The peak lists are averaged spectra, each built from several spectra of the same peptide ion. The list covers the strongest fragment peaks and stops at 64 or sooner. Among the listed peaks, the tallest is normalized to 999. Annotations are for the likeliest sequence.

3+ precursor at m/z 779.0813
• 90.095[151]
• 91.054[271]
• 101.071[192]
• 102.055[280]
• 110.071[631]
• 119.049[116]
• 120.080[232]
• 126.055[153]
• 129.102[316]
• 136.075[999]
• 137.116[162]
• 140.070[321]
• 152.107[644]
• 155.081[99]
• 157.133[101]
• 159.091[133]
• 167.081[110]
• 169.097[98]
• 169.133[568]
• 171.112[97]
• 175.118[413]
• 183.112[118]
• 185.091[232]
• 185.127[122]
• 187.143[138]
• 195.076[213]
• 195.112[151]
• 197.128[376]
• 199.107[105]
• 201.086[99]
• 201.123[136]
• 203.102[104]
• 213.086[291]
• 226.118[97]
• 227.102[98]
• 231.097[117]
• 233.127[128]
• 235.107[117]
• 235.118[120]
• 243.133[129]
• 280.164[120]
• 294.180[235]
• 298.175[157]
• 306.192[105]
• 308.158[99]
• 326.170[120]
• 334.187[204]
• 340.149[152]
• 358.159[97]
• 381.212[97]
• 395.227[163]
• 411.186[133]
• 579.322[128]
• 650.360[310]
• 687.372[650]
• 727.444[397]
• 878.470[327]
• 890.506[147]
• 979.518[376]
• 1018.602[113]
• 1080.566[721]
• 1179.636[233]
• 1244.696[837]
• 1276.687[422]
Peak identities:
y1: 175.118
y6: 727.444
y7: 890.506
y8: 1018.602
y10: 1244.696
b2: 231.097
b2-H2O: 213.086
b3-H2O: 326.170
a1: 102.055
a2: 203.102
int LED-H2O: 340.149
int LED: 358.159
Q immonium: 101.071
H immonium: 110.071
Y immonium: 136.075
Hits:
* ETLEDAVK(cr)HPEKYPQLTIR 90%
Modified residues: crotonylation on K8; Explained intensity: 32%; Backbone bonds with an ion: 6 of 18; Protein: Autonomous glycyl radical cofactor (grcA, P68066); Residues: 81-99; Residues whose order the peaks leave open: E1-T2, L3-H9, P10-E11, P14-I18

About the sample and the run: The material is from Escherichia coli. The peptide ions were fragmented by HCD.